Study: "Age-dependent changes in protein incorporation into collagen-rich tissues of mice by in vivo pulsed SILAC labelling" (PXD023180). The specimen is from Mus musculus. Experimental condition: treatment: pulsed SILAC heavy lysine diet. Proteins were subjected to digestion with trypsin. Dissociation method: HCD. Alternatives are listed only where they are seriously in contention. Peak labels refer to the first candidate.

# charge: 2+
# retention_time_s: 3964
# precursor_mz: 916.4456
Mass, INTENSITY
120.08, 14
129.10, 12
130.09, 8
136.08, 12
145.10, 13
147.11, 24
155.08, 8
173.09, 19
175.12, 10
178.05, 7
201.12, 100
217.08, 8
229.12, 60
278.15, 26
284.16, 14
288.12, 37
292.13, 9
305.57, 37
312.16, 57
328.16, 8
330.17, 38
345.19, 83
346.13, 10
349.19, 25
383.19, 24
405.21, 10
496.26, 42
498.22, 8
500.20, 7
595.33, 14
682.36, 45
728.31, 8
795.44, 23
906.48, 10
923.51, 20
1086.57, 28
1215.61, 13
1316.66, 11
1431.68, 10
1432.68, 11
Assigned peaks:
147.11: y1
278.15: y2
349.19: y3
496.26: y4
595.33: y5
682.36: y6
795.44: y7
923.51: y8
1086.57: y9
1215.61: y10
1316.66: y11
1431.68: y12
229.12: b2
330.17: b3
129.10: y1-H2O
130.09: y1-NH3
906.48: y8-NH3
312.16: b3-H2O
383.19: b4-H2O
498.22: b5-H2O
728.31: b7-H2O
201.12: a2
145.10: int TA-CO
155.08: int TA-H2O
173.09: int TA
217.08: int DT
288.12: int TAD
292.13: int YQ
346.13: int DTE
405.21: int YQI
120.08: imm(F)
136.08: imm(Y)
1432.68: y12 isotope
Candidates: {"DLTADTEYQISVFAMK": "99%"}
Modified residues: none
Chemical formula: C81H126N18O28S
Calculated monoisotopic mass: 1830.8710 Da
Precursor error: +3.1 ppm
Matched intensity: 82%
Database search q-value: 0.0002
Taxon: Mus musculus
Observed mass: 1830.877 Da